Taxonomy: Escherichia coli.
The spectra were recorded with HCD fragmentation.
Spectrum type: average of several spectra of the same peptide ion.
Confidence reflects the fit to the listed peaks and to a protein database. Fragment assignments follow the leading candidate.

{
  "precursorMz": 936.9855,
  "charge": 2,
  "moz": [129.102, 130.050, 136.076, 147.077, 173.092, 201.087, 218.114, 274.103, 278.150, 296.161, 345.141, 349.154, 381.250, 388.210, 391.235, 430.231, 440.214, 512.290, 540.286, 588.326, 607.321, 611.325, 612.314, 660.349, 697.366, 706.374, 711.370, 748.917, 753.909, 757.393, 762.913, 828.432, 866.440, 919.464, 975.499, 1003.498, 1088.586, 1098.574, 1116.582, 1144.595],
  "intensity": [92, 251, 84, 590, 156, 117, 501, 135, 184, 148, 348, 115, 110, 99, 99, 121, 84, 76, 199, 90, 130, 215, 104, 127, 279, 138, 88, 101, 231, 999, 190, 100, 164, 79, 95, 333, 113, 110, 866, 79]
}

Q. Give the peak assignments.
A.
147.08	y1 +Q
218.11	y2 +A
349.15	y3 +M
757.39	y7
1144.60	y10 +HHL
173.09	b2 +AT
345.14	b4 +GD
866.44	b9
1003.50	b10 +H
1116.58	b11 +L
607.32	b12++ +P
706.37	b14++ +PT
762.91	b15++ +L
828.43	b16++ +M
130.05	y1-NH3
201.09	y2-NH3
440.21	b5-H2O
711.37	b8-H2O
1098.57	b11-H2O
697.37	b14-H2O++
753.91	b15-H2O++
975.50	a10
1088.59	a11
274.10	int. TGD
278.15	int. PPT-H2O
296.16	int. PPT
388.21	int. HHL
540.29	int. PPTLM
611.33	int. PPTLMA

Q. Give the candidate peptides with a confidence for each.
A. ATGDIATVHHLPPTLMAQ
Probability correct: 0.99